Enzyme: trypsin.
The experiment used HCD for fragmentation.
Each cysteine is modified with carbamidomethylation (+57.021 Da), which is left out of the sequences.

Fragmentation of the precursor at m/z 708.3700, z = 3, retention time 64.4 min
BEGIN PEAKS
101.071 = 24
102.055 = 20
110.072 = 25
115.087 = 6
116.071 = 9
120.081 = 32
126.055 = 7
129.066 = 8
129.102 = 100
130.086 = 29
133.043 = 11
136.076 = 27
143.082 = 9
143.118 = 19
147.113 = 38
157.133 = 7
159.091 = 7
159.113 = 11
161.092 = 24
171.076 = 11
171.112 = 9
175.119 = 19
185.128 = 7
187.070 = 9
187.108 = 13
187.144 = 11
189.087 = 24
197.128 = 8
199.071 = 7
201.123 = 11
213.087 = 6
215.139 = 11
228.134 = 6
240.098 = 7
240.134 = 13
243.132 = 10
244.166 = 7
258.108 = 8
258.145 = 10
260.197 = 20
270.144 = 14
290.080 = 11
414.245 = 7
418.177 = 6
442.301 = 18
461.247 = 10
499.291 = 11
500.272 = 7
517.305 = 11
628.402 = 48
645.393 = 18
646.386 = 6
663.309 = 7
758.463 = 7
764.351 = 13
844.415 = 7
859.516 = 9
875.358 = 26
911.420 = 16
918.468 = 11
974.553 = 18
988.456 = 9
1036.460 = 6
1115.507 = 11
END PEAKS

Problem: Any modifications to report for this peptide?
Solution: Negative.

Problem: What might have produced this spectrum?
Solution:
#1 TSVCEKTETIDTLKQELK, 99%

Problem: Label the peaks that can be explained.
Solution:
  147.113 y1+
  260.197 y2+
  645.393 y5+
  859.516 y7+
  974.553 y8+
  918.468 y15++
  189.087 b2+
  1036.460 b9+
  129.102 y1-H2O+
  130.086 y1-NH3+
  499.291 y4-H2O+
  500.272 y4-NH3+
  171.076 b2-H2O+
  270.144 b3-H2O+
  161.092 a2+
  418.177 CEK internal
  101.071 imm(Q)
  102.055 imm(E)
  133.043 imm(C(cam))

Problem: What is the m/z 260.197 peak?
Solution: The ion y2+ accounts for m/z 260.197: the last 2 residues (LK), charge 1+.

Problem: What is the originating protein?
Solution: Kinesin-like protein KIF15 (KIF15, Q9NS87), residues 996 to 1013.

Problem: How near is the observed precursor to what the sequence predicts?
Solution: With a calculated m/z of 708.3682, the error comes to +2.6 ppm.